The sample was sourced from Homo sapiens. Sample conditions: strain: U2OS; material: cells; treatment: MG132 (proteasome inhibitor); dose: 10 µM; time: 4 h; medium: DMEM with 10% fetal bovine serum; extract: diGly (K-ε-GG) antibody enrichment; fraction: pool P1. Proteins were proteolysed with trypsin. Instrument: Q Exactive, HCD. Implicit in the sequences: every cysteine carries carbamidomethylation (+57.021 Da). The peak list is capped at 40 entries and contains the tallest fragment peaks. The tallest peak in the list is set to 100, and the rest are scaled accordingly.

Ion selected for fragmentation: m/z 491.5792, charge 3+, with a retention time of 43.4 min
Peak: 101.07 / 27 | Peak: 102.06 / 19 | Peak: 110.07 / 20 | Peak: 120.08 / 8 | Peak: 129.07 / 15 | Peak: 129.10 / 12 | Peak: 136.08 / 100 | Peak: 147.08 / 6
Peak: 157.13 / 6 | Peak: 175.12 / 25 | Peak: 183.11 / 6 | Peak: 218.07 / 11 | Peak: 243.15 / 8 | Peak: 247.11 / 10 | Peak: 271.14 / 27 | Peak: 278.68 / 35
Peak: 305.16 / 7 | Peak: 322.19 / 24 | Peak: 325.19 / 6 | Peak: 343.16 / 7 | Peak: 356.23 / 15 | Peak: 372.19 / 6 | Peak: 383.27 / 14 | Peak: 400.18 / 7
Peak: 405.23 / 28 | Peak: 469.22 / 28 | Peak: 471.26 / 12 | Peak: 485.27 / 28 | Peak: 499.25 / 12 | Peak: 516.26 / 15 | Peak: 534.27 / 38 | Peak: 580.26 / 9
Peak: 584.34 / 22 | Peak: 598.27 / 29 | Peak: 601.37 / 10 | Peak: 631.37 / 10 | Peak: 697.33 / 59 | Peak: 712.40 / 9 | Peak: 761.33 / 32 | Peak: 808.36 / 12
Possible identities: {"IK(gg)EVQYEM(ox)FR": "99%"}
PTMs: a diglycine remnant of ubiquitin on K2 and oxidation on M8
Elemental formula: C65H101N17O20S
Monoisotopic mass: 1471.7129 Da
Error: +1.9 ppm
Source protein: Teneurin-2 (TENM2, Q9NT68)
Protein's organism: Homo sapiens
Precursor neutral mass: 1471.716 Da
Stretches of unproven order: I1-K2
Peak identities:
Imm-Q	101.07
Imm-E	102.06
Imm-F	120.08
Imm-Y	136.08
y1	175.12
y2-NH3	305.16
y2	322.19
b2	356.23
internal K(gg)E	372.19
y3-CH4SO	405.23
y3	469.22
internal K(gg)EV	471.26
b3	485.27
y4-CH4SO	534.27
y4-H2O	580.26
b4	584.34
y4	598.27
y5-CH4SO	697.33
b5	712.40
y5	761.33